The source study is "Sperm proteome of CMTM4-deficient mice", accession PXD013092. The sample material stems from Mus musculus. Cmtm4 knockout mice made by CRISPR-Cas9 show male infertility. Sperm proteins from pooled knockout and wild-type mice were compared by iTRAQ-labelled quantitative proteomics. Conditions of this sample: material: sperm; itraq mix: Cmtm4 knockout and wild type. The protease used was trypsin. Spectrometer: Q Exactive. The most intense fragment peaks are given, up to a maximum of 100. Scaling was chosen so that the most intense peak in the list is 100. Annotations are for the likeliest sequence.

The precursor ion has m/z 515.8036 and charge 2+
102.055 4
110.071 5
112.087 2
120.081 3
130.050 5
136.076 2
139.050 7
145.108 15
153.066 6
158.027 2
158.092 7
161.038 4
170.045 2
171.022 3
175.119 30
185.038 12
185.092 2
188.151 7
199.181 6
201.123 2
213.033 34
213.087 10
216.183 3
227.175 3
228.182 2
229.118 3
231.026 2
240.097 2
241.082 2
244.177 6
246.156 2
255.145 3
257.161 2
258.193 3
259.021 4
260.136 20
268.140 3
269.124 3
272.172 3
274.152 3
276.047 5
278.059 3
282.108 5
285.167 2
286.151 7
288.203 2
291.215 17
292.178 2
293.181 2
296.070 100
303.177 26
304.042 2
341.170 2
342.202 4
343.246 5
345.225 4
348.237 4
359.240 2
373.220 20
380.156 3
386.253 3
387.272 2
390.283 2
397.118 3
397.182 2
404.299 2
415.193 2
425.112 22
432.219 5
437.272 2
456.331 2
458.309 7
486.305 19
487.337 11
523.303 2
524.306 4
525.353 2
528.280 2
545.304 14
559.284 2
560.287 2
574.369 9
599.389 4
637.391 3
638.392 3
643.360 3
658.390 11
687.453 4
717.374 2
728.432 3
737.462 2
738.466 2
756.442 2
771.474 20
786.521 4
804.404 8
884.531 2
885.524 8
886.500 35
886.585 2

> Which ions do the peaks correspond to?
y(1) = 175.12, y(2) = 303.18, y(3) = 432.22, y(4) = 545.30, y(5) = 658.39, y(6) = 771.47, b(1) = 260.14, b(2) = 373.22, b(3) = 486.31, b(4) = 599.39, b(5) = 728.43, y(1)-NH3 = 158.09, y(2)-H2O = 285.17, y(2)-NH3 = 286.15, y(3)-NH3 = 415.19, y(4)-NH3 = 528.28, a(2) = 345.23, a(3) = 458.31, Imm-E = 102.06, Imm-R-NH3 = 112.09, intact tag = 145.11

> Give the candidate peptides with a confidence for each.
1. [iTRAQ4plex]-DLIIEQR (confidence 99%)

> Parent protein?
Vigilin (Hdlbp, Q8VDJ3), residues 511 to 517.

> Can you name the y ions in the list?
y1, y2, y3, y4, y5 and y6.

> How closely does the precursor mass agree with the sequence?
The theoretical value, m/z 515.8043, yields a relative error of -1.4 ppm.